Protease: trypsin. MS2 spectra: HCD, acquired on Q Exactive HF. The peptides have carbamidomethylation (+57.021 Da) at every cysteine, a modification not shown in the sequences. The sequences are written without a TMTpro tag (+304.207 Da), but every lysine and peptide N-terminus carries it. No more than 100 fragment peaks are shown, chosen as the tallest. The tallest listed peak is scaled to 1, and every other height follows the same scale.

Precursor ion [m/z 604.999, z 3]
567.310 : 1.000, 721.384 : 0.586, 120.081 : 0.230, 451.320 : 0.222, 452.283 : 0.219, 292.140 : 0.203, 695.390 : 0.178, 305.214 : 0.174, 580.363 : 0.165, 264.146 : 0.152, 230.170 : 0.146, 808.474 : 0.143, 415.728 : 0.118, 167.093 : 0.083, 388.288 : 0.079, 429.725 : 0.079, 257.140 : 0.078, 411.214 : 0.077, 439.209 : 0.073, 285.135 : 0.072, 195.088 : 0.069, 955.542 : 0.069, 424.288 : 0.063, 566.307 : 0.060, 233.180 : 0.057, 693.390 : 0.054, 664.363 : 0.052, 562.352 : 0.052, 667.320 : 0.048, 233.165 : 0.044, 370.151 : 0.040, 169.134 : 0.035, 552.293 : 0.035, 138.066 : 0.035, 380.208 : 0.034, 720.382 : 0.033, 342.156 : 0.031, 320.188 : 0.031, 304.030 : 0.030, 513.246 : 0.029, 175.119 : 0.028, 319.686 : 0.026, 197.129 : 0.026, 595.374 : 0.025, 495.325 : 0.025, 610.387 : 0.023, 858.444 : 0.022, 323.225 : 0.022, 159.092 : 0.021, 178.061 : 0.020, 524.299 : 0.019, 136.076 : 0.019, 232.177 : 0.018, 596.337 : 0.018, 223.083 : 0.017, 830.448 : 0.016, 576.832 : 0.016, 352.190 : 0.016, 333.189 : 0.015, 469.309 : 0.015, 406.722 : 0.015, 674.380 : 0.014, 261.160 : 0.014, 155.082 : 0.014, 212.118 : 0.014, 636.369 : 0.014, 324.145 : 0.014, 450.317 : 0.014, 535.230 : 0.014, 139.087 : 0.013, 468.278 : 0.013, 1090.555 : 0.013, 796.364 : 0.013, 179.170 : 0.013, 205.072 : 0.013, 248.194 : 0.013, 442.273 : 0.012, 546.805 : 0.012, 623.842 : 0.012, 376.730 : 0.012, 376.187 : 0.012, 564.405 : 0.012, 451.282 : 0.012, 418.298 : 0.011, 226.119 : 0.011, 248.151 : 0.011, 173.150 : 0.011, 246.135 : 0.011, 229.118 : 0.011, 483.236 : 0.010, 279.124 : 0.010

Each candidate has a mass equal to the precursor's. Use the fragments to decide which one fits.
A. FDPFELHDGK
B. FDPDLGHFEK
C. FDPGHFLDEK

The answer is C, FDPGHFLDEK. The number of matched b and y ions is 5 for A, 6 for B and 13 for C.

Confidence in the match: confident
Fragment matches: {"567.310": "b2", "721.384": "b4", "120.081": "imm F", "451.320": "y1", "452.283": "b1", "292.140": "internal PGH", "695.390": "y3", "305.214": "cleaved tag", "580.363": "y2", "808.474": "y4", "167.093": "internal GH-CO", "429.725": "b5(2+)", "257.140": "internal HF-CO", "439.209": "internal PGHF", "285.135": "internal HF", "195.088": "internal GH", "955.542": "y5", "424.288": "a1", "566.307": "y7-H2O(2+)", "693.390": "a4", "664.363": "b3", "562.352": "y2-H2O", "667.320": "internal PGHFLD", "233.165": "internal FL-CO", "552.293": "internal PGHFL", "342.156": "internal GHF", "513.246": "internal HFLD", "858.444": "b5", "830.448": "a5", "261.160": "internal FL", "155.082": "internal PG", "636.369": "a3", "546.805": "y6(2+)", "623.842": "y8(2+)", "376.187": "internal FLD", "229.118": "internal LD"}